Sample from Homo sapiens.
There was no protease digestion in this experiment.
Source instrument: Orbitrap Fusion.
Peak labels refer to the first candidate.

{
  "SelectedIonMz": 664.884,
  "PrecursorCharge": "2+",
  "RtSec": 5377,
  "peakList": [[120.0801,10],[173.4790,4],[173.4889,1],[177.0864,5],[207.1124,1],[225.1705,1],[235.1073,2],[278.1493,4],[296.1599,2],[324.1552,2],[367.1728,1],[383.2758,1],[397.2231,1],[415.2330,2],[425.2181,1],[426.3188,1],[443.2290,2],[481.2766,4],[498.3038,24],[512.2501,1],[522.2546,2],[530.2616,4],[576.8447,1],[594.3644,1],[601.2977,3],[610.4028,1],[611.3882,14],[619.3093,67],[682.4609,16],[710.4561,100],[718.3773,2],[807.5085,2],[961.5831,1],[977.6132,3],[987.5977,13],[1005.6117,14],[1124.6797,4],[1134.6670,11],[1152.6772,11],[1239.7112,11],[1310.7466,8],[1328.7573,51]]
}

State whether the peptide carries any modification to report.
Nope.

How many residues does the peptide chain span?
A total of 12 residues.

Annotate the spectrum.
y2 at 177.0864, y3 at 324.1552, y5 at 522.2546, y6 at 619.3093, y7 at 718.3773, b3 at 383.2758, b4 at 498.3038, b5 at 611.3882, b6 at 710.4561, b7 at 807.5085, b9 at 1005.6117, b10 at 1152.6772, b10++ at 576.8447, b11 at 1239.7112, y6-H2O at 601.2977, b4-NH3 at 481.2766, b5-NH3 at 594.3644, b9-H2O at 987.5977, b10-H2O at 1134.6670, a6 at 682.4609, a9 at 977.6132, a10 at 1124.6797, prec at 1328.7573, internal-FS-CO at 207.1124, internal-FS at 235.1073, internal-PPT-H2O at 278.1493, internal-PPT at 296.1599, internal-PPTF at 443.2290, internal-PPTFS at 530.2616, imm. F at 120.0801

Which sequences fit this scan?
RILDIVPPTFSA [0.99]

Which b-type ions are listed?
b3, b4, b5, b6, b7, b9, b10 and b11.